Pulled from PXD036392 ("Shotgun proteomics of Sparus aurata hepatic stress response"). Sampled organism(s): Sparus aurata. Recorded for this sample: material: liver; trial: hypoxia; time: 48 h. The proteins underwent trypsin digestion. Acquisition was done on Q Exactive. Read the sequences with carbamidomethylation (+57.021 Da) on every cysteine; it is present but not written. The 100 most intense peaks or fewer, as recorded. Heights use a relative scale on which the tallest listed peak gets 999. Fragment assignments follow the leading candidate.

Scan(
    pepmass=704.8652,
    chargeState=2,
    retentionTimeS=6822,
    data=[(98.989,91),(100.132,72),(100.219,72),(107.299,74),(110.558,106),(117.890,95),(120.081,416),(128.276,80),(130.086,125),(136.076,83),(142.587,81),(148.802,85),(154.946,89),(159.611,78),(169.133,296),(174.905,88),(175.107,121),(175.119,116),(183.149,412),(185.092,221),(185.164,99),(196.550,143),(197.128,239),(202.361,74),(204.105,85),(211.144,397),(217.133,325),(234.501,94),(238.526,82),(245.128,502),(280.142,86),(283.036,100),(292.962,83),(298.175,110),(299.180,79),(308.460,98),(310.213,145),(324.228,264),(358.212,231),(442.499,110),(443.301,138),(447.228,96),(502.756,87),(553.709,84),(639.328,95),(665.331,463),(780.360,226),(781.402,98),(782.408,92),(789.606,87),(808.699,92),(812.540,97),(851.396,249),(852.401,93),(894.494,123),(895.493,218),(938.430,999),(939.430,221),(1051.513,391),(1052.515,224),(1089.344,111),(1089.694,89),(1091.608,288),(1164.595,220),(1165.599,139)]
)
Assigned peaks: Imm-F 120.081, y1 175.119, internal PL-CO 183.149, internal PL 211.144, a2 217.133, b2 245.128, internal PLL 324.228, b3 358.212, y4 447.228, y6 665.331, y7 780.360, y8 851.396, y8 13C 852.401, y9 938.430, y9 13C 939.430, y10 1051.513, y10 13C 1052.515, y11 1164.595, y11 13C 1165.599
Candidate: FPLLSADAFANSR, probability 0.99
Precursor mass error: +0.8 ppm; Backbone bonds with an ion: 8 of 12; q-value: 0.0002; Protein match: Fatty acid synthase (FAS, A0A0U1UC60); Species: Sparus aurata